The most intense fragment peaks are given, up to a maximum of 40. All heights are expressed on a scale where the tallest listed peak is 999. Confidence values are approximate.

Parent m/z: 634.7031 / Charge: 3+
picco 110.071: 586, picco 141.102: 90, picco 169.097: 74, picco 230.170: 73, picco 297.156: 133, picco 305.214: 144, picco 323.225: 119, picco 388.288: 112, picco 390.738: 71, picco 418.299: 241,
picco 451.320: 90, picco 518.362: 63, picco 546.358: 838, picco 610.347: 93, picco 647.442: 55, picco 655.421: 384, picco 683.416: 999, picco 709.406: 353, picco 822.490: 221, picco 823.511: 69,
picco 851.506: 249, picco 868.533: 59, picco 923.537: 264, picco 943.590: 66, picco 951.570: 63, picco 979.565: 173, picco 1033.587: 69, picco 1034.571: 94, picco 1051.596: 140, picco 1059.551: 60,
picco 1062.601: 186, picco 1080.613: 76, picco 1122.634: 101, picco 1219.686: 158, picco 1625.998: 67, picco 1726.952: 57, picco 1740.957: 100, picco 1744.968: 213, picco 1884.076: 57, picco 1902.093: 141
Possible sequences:
1. [+304.2071]-LQHPAQTLK[+304.2071]EE (prob. 99%)
Modified residues: a TMTpro tag on the N-terminus and a TMTpro tag on K9 | Formula: C72[13C]14H142N18[15N]4O25 | Monoisotopic mass: 1901.0868 Da | Intensity explained: 87% | Bond coverage: 9 of 10 | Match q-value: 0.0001 | Order taken from the database: none
Matched peaks:
H immonium 110.07
int. PA-CO 141.10
int. PA 169.10
int. PAQ 297.16
intact tag 305.21
b4²⁺ 390.74
b1 418.30
a2 518.36
b2 546.36
y8²⁺ 610.35
int. TLK[+304.2071] 647.44
a3 655.42
b3 683.42
y3 709.41
y4 822.49
a5 823.51
b5 851.51
y5 923.54
int. PAQTLK[+304.2071] 943.59
a6 951.57
b6 979.57
y6-H2O 1033.59
y6-NH3 1034.57
y6 1051.60
b7-H2O 1062.60
b7 1080.61
y7 1122.63
y8 1219.69
b9 1626.00
prec 1902.09

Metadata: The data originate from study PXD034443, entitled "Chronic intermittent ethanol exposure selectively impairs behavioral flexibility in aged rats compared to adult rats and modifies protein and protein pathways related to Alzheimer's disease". The sample originates from Rattus norvegicus. The sample: material: hippocampus; time: aged (70 weeks old at start); tmt mix: ethanol gavage and water gavage rats; fraction: 3. The digesting enzyme was trypsin. These spectra were measured on Q Exactive HF.